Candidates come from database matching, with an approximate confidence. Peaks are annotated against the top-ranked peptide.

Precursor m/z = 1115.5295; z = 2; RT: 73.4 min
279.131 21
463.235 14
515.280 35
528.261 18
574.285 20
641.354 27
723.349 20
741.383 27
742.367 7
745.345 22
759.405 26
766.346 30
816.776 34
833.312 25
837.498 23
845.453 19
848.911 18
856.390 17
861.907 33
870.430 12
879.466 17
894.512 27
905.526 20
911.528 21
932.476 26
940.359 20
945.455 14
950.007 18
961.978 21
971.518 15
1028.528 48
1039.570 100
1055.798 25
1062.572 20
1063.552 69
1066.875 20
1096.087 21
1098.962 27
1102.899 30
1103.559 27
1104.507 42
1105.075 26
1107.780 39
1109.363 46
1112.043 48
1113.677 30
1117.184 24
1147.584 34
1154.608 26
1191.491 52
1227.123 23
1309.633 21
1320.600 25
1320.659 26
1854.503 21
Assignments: 856.390 -> y8, 1191.491 -> y11 +DYG, 528.261 -> b5, 641.354 -> b6 +L, 1039.570 -> b10, 1154.608 -> b11 +D
Possible sequences:
1. SPTELLGELVDYGFSSSGDTR (85%)
2. something unlisted (15%)
Mods: none
Chemical formula: C96H148N24O37
Calculated monoisotopic mass: 2229.0437 Da
Bond coverage: 5 of 20
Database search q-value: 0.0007
Source protein: RNA helicase (C24_LOCUS3208, A0A5S9WL35)
Location: 38-58
Organism: Arabidopsis thaliana
Measured neutral mass: 2229.044 Da
Residues whose order the peaks leave open: S1-L5, G7-V10, Y12-G13, F14-R21

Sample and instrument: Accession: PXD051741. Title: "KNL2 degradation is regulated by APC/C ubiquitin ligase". The origin of the sample is Arabidopsis thaliana. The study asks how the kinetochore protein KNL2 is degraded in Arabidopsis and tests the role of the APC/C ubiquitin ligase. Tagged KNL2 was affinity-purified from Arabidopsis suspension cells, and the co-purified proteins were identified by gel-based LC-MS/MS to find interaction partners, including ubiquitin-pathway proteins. Recorded for this sample: extract: IgG bead affinity purification, in-gel tryptic digest. The enzyme used for digestion was trypsin. Acquired on maXis.